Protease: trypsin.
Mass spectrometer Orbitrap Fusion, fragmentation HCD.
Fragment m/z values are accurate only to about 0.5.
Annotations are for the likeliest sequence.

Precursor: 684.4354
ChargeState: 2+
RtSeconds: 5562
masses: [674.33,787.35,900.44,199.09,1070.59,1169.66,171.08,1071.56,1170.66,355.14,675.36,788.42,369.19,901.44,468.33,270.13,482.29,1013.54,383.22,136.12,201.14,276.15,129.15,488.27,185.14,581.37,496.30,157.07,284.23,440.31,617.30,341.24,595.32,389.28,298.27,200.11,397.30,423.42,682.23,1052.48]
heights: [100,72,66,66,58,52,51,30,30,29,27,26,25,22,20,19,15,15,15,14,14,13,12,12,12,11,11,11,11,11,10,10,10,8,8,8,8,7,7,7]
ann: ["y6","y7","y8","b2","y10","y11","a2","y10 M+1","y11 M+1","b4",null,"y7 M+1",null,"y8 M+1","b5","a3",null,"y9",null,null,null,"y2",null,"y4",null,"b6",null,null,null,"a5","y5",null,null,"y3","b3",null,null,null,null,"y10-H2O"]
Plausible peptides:
- VVVGLLLGEVIRT (near certain)
Calculated monoisotopic mass: 1366.8548 Da | Mass error: +1.1 ppm | Cleavages seen: 10 of 12 | Precursor neutral mass: 1366.856 Da